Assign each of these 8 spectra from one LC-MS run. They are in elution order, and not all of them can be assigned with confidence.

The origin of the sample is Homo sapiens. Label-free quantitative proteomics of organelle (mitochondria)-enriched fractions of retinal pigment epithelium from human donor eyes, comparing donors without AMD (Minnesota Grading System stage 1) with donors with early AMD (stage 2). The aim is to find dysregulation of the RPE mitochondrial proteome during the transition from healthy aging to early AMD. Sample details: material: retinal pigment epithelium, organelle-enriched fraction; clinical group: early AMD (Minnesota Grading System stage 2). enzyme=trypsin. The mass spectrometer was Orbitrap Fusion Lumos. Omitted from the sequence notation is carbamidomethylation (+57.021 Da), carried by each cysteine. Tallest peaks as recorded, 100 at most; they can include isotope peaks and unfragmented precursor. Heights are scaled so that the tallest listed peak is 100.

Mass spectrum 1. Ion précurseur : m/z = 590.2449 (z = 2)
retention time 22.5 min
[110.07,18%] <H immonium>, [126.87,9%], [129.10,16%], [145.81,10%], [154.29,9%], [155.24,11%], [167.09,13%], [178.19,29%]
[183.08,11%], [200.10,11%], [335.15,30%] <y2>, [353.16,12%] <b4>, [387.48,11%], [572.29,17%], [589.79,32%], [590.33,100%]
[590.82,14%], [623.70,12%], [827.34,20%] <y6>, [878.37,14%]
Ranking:
- TGGHYDVDCR: toss-up

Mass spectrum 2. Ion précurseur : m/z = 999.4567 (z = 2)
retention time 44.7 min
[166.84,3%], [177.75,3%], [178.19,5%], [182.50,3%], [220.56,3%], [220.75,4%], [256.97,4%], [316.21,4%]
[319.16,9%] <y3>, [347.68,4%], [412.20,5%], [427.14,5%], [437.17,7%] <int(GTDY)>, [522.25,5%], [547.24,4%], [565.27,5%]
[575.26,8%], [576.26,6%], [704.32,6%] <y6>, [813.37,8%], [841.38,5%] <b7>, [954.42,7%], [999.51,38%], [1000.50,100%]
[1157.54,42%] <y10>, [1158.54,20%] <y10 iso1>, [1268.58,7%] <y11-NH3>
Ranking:
- IGTDYYQPEQVQEQN[Deamidated]GK: toss-up

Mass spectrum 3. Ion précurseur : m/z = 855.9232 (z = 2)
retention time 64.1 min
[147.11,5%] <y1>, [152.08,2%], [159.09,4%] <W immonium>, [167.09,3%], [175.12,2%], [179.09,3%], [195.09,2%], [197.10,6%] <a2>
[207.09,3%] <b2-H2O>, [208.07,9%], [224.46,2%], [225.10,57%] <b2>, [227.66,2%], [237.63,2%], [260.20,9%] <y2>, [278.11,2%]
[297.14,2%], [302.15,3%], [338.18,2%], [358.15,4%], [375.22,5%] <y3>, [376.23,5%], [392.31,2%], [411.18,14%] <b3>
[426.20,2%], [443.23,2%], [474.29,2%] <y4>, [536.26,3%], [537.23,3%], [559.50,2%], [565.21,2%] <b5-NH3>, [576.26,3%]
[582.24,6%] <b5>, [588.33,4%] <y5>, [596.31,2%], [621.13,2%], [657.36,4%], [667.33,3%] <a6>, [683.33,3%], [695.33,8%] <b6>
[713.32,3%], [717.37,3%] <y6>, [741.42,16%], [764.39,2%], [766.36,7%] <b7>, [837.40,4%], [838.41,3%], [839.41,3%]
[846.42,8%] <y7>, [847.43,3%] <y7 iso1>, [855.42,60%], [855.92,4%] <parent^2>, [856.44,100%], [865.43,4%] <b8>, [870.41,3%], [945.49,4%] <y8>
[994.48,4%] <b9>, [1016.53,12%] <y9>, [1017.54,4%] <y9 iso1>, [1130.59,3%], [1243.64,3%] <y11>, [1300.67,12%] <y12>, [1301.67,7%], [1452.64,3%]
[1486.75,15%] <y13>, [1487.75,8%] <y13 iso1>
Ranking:
- SHWGNIAVEENVDLK: near certain

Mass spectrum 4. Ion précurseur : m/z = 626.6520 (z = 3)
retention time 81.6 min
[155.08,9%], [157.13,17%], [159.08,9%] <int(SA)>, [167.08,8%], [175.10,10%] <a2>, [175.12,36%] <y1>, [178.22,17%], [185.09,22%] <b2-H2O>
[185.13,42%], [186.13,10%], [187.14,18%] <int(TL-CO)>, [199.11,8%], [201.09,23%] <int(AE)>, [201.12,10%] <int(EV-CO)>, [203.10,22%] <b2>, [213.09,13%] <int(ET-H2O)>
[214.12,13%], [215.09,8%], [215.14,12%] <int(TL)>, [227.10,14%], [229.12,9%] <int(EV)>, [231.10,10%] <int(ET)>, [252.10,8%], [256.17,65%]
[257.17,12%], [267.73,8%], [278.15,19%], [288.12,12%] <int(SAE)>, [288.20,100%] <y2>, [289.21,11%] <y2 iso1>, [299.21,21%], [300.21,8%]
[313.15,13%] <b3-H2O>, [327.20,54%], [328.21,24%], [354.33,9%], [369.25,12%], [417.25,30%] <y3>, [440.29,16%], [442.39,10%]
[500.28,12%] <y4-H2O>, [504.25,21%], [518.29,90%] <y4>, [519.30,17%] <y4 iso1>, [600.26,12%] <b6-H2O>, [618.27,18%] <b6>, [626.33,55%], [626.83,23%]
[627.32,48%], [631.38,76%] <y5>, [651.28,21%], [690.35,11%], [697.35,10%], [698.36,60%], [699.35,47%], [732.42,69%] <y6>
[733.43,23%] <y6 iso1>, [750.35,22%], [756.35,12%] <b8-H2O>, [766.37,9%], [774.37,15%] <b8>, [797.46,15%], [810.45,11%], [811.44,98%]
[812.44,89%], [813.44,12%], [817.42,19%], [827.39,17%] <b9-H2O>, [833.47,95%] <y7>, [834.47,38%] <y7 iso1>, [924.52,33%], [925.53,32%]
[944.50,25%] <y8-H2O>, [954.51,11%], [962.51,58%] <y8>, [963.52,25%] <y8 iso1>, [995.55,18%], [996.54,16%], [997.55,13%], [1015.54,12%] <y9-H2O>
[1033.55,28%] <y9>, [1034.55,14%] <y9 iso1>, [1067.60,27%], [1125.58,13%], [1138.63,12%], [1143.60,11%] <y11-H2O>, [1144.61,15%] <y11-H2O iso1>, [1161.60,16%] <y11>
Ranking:
- TTQSAEVGAAETTLTELR: near certain

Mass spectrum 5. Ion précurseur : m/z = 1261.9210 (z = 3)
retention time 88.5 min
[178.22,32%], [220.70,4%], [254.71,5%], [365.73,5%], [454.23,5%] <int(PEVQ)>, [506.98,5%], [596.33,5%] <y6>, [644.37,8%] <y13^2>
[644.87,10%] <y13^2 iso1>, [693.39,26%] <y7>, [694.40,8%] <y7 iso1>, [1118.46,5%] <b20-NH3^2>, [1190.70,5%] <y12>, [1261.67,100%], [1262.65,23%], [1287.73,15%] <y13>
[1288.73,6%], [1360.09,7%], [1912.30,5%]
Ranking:
- QHPEVQVEDTDADSCPLMAEENPPSTVLPPPSPAK at M+1: toss-up

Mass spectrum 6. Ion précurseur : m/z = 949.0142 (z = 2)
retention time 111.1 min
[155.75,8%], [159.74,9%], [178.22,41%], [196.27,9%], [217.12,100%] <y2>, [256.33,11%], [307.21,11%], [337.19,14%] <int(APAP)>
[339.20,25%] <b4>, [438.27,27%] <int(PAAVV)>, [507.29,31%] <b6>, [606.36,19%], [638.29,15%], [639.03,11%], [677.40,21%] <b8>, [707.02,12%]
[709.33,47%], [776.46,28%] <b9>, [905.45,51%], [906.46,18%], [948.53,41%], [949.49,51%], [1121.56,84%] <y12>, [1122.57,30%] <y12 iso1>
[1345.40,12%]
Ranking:
- VAPAPAAVVPPTGPGMAPVPT: very likely

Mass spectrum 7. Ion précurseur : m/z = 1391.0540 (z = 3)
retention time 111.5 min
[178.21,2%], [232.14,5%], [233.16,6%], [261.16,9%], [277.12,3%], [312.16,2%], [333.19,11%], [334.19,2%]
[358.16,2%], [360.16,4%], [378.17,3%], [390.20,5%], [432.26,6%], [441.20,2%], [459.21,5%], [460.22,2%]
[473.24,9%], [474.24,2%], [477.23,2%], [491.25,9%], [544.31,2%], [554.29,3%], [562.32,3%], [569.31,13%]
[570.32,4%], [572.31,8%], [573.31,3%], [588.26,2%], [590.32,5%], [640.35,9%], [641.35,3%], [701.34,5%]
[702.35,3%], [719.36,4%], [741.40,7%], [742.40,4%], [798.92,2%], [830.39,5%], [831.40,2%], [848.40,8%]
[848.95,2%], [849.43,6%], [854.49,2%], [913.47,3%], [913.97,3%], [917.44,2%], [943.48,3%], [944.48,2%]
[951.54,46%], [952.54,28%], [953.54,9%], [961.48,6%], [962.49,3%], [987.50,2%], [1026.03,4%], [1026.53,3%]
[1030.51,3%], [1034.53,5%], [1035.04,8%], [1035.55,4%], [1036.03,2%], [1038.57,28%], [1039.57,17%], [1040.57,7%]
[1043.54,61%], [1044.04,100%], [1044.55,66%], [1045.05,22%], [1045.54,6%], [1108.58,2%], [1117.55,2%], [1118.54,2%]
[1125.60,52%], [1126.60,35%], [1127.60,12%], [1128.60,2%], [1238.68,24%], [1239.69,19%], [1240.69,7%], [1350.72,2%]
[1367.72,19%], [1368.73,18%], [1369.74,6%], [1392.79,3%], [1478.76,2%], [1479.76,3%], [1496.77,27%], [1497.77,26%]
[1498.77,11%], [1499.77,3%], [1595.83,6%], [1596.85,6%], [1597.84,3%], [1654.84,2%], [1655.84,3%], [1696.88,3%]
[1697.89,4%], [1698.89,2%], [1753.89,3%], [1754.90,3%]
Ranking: no reliable match

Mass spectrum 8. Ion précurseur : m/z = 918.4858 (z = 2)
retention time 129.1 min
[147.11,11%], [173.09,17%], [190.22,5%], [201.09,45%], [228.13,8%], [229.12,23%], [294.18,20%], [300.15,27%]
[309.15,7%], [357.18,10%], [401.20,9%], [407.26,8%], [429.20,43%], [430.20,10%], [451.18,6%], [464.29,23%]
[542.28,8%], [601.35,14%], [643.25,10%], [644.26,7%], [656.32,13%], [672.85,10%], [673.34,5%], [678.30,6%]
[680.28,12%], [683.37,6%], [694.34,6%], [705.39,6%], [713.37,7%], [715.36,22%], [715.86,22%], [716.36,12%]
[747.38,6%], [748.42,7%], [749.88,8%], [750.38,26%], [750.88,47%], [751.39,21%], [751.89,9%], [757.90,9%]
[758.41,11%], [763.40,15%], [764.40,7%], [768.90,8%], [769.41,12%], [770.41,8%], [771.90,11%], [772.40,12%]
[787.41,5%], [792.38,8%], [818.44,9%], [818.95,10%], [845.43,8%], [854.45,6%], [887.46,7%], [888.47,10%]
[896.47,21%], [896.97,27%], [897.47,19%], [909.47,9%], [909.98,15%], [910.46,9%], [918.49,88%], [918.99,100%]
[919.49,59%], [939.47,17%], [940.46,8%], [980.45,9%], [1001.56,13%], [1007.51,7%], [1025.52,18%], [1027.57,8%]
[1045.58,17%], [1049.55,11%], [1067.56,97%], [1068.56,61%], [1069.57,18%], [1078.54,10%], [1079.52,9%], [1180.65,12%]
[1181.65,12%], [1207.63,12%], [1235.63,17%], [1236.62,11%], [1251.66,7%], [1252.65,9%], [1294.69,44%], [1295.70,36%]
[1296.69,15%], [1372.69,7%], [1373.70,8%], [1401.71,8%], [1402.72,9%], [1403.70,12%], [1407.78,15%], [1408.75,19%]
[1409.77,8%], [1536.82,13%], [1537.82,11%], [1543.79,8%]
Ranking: unassigned